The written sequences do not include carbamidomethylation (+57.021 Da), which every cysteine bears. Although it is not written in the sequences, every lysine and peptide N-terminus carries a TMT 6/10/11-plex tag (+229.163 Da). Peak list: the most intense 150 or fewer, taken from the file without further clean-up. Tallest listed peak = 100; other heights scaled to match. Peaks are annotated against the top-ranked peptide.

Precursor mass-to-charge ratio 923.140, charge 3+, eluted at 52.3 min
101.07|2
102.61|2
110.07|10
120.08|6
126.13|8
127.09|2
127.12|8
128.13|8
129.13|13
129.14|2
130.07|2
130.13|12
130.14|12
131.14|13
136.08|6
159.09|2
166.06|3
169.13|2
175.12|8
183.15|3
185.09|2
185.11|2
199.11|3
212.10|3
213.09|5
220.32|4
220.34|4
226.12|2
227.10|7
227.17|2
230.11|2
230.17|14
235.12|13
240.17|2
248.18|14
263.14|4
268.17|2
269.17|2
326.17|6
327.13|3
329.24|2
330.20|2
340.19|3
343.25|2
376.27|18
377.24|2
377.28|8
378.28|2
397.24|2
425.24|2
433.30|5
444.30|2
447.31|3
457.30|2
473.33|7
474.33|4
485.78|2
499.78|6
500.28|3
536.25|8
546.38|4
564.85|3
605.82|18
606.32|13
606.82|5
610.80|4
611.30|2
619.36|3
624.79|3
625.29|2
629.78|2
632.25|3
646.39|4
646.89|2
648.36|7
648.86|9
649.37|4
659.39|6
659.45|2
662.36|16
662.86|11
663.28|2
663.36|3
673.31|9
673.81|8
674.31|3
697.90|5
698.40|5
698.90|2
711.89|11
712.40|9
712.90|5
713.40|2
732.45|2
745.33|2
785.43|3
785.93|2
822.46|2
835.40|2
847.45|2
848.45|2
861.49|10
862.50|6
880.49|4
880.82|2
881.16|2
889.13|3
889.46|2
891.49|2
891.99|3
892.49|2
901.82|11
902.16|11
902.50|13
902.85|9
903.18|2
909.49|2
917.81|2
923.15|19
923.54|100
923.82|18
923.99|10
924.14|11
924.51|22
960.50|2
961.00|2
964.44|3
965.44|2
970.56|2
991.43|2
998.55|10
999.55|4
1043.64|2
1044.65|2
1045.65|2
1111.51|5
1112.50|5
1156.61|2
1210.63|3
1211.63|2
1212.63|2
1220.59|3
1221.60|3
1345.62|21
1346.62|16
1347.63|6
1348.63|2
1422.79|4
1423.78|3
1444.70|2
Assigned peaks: [(1345.62, "y11"), (605.82, "b8 2+"), (662.36, "b9 2+"), (1346.62, "y11 iso1"), (230.17, "intact tag"), (606.32, "b8 2+ iso1"), (131.14, "reporter ion"), (129.13, "reporter ion"), (130.14, "reporter ion"), (130.13, "reporter ion"), (662.86, "b9 2+ iso1"), (711.89, "b10 2+"), (998.55, "b6"), (861.49, "b5"), (110.07, "Imm-H"), (673.31, "y11 2+"), (712.40, "b10 2+ iso1"), (127.12, "reporter ion"), (126.13, "reporter ion"), (128.13, "reporter ion"), (673.81, "y11 2+ iso1"), (175.12, "y1"), (536.25, "y4"), (326.17, "int(PDL)"), (499.78, "b6 2+"), (1347.63, "y11 iso2"), (862.50, "b5 iso1"), (120.08, "Imm-F"), (1111.51, "y9"), (712.90, "b10 2+ iso2"), (1112.50, "y9 iso1"), (606.82, "b8 2+ iso2"), (999.55, "b6 iso1"), (1422.79, "b10"), (663.36, "b9 2+ iso2"), (500.28, "b6 2+ iso1"), (1423.78, "b10 iso1"), (619.36, "b3"), (964.44, "y8"), (624.79, "y10 2+"), (674.31, "y11 2+ iso2"), (1210.63, "b8"), (425.24, "int(PDLV)"), (625.29, "y10 2+ iso1"), (835.40, "y7"), (1211.63, "b8 iso1"), (965.44, "y8 iso1"), (1348.63, "y11 iso3"), (732.45, "b4"), (377.24, "b1"), (129.14, "reporter ion"), (970.56, "a6"), (1444.70, "y12"), (713.40, "b10 2+ iso3"), (1212.63, "b8 iso2")]
Putative peptide: FLELEHPDLVPHFEALDTMER (high)
Chemical formula: C123[13C]4H192N29[15N]O37S; Theoretical neutral mass: 2766.3890 Da; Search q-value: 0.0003; Observed mass: 2766.398 Da

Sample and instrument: The sample under study is from Oceanidesulfovibrio marinus. Sample details: run type: fraction series; strain: CS1; material: cells. Proteolytic enzyme: trypsin. The fragmentation method was HCD, and the measurements were made on Q Exactive Plus.